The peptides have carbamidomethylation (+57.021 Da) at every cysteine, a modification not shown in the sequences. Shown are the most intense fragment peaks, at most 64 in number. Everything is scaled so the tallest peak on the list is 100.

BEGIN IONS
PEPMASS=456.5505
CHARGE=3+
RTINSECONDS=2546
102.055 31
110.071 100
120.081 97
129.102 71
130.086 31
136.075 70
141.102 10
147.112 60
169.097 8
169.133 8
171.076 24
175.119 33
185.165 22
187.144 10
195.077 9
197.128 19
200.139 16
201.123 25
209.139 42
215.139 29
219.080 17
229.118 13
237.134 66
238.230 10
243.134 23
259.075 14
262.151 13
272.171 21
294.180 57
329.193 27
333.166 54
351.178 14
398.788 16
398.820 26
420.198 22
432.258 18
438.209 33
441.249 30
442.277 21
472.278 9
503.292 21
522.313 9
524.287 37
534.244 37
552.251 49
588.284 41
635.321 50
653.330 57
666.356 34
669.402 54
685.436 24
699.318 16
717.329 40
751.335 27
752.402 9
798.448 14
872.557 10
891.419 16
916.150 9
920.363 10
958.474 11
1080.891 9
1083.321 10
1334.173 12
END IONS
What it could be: {"HVNSNVEM[Oxidation]FFK": 0.99}
Formula: C61H90N16O18S | Monoisotopic mass: 1366.6340 Da | Mass error: -3.1 ppm | Matched intensity: 56% | Backbone bonds with an ion: 9 of 10 | Protein's organism: Schistosoma mansoni | Order taken from the database: H1-V2
Identified fragments: [(147.112, "y1"), (294.180, "y2"), (441.249, "y3"), (588.284, "y4"), (717.329, "y5"), (237.134, "b2"), (351.178, "b3"), (438.209, "b4"), (552.251, "b5"), (129.102, "y1-H2O"), (130.086, "y1-NH3"), (524.287, "y4-CH4SO"), (653.330, "y5-CH4SO"), (699.318, "y5-H2O"), (333.166, "b3-H2O"), (420.198, "b4-H2O"), (534.244, "b5-H2O"), (209.139, "a2"), (201.123, "int. VE-CO"), (229.118, "int. VE"), (102.055, "immonium E"), (110.071, "immonium H"), (120.081, "immonium F")]

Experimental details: Biological source: Schistosoma mansoni. The sample: material: esophageal fragment of adult worm; time: adult, 45 days after mouse infection. Proteins were subjected to digestion with trypsin. Data were collected on Q Exactive HF.